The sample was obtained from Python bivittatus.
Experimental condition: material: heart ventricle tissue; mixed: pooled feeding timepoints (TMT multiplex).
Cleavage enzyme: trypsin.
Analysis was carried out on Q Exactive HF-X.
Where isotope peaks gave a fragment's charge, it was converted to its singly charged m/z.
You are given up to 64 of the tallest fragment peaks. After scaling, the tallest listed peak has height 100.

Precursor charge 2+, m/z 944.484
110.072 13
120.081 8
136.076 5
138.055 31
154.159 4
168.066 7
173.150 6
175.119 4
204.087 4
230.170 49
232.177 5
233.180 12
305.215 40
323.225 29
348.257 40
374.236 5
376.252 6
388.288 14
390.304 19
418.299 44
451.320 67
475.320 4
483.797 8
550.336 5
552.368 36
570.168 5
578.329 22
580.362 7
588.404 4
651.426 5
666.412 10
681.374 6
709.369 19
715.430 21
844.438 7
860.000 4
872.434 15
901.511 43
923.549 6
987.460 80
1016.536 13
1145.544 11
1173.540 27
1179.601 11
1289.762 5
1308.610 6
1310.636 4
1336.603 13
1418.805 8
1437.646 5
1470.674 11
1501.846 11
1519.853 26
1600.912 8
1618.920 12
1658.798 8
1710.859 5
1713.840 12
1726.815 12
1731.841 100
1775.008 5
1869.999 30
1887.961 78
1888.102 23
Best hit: [TMTpro]-LC[Carbamidomethyl]MYDWYTK[TMTpro]
Match confidence: 0.99
PTMs: a TMTpro tag on the N-terminus, carbamidomethylation on C2 and a TMTpro tag on K9
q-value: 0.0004
Residues the ladder does not order: none
Peak labels: imm Y at 136.076 | whole tag at 305.215 | a1 at 390.304 | b1 at 418.299 | y1 at 451.320 | a2 at 550.336 | y2 at 552.368 | int C[Carbamidomethyl]MYD at 570.168 | b2 at 578.329 | a3 at 681.374 | b3 at 709.369 | y3 at 715.430 | a4 at 844.438 | b4 at 872.434 | y4 at 901.511 | b5 at 987.460 | y5 at 1016.536 | a6 at 1145.544 | b6 at 1173.540 | y6 at 1179.601 | a7 at 1308.610 | y7 at 1310.636 | b7 at 1336.603 | b8 at 1437.646 | y8 at 1470.674 | parent at 1887.961